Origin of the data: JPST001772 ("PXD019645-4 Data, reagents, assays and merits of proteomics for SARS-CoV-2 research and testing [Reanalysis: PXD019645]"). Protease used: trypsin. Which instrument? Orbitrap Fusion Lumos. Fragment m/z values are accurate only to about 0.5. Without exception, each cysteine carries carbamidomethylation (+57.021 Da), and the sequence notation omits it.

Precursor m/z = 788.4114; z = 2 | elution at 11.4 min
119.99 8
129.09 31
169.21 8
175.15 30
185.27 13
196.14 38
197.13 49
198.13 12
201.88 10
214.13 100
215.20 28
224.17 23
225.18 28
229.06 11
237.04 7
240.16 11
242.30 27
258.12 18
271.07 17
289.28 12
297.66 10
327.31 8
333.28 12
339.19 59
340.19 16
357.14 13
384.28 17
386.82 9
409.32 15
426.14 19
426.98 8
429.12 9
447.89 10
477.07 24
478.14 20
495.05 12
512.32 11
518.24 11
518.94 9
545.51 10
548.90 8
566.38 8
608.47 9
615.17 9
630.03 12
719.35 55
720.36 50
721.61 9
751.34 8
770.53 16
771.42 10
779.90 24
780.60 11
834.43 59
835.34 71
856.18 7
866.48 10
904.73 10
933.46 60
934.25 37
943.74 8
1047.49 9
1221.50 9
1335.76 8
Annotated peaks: 214.13 = a2, 933.46 = y8, 834.43 = y7, 339.19 = b3-NH3, 719.35 = y6, 175.15 = y1, 225.18 = b2-NH3, 242.30 = b2, 224.17 = b2-H2O, 426.14 = b4-NH3, 512.32 = b5-H2O, 518.24 = y4
Putative IDs: {"QINSSLVDSNMLVR": "almost certain, 99%"}
Modified residues: none; Chemical formula: C65H114N20O23S; Calculated monoisotopic mass: 1574.8086 Da; Observed mass: 1574.808 Da